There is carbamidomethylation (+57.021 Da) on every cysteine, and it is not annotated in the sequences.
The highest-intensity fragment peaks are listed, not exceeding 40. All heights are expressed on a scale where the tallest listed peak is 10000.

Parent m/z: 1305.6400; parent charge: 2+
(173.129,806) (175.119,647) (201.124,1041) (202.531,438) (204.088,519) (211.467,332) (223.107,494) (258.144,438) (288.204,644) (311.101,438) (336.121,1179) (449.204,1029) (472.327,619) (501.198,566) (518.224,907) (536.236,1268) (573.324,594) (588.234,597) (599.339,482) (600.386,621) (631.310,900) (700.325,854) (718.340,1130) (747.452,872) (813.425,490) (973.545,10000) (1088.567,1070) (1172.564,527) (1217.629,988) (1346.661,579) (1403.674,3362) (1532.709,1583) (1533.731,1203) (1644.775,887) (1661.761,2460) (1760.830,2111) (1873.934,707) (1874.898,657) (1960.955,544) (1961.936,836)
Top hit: SLGYDLSIVEEGEEDPEFEAILR (90%)
PTMs: none
Chemical formula: C115H176N26O43
Calculated monoisotopic mass: 2609.2385 Da
Precursor error: +10.3 ppm
Cleavages seen: 8 of 22
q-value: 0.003
Labelled peaks:
mz,ion
175.119,y1
288.204,y2
472.327,y4
1874.898,y16
1961.936,y17
201.124,b2
258.144,b3
536.236,b5
518.224,b5-H2O
631.310,b6-H2O
718.340,b7-H2O
173.129,a2
336.121,internal GYD
449.204,internal LGYD

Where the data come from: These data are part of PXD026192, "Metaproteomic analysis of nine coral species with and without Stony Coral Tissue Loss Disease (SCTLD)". Conditions of this sample: organism: Diploria labyrinthiformis; material: coral nubbin (tissue with skeleton). The peptides result from digestion with trypsin. The peptides were measured on Orbitrap Fusion Lumos.